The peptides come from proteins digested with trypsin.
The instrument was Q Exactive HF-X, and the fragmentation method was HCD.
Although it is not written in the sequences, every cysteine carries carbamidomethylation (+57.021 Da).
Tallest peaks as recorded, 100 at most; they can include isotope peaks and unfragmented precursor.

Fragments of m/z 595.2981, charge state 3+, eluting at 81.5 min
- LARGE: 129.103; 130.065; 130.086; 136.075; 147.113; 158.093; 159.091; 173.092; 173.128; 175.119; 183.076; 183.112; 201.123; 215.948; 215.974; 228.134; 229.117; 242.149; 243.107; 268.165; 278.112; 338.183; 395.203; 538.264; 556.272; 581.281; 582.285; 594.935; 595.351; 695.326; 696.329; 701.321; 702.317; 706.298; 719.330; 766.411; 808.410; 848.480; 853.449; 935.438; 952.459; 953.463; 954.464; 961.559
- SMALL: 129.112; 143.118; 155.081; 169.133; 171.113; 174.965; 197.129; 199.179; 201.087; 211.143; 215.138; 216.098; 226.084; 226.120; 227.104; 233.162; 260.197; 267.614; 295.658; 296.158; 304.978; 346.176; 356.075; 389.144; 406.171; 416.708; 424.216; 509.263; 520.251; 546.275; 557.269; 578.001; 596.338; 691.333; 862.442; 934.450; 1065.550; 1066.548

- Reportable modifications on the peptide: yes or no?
  None to report.

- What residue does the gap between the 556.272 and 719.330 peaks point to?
  Taking the difference yields 163.058, in agreement with tyrosine (Y), residue mass 163.063.

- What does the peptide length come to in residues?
  Residue count: 15.

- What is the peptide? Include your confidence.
  EAIQNYIGSLNWGYR (very strong, 99%)

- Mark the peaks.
  175.119 [y1] | 338.183 [y2] | 395.203 [y3] | 581.281 [y4] | 695.326 [y5] | 808.410 [y6] | 952.459 [y8] | 1065.550 [y9] | 201.087 [b2] | 556.272 [b5] | 719.330 [b6] | 158.093 [y1-NH3] | 934.450 [y8-H2O] | 935.438 [y8-NH3] | 183.076 [b2-H2O] | 296.158 [b3-H2O] | 424.216 [b4-H2O] | 538.264 [b5-H2O] | 701.321 [b6-H2O] | 173.092 [a2] | 143.118 [internal-IG-CO] | 171.113 [internal-IG] | 173.128 [internal-SL-CO] | 183.112 [internal-SL-H2O] | 201.123 [internal-SL] | 228.134 [internal-LN] | 242.149 [internal-IQ] | 243.107 [internal-QN] | 278.112 [internal-NY] | 406.171 [internal-QNY] | 129.112 [imm. R] | 136.075 [imm. Y] | 159.091 [imm. W] | 582.285 [y4 isotope] | 696.329 [y5 isotope] | 953.463 [y8 isotope] | 954.464 [y8 2nd isotope] | 1066.548 [y9 isotope]

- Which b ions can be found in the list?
  b2, b5 and b6.

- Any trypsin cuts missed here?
  None present.

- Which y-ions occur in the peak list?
  y1, y2, y3, y4, y5, y6, y8 and y9.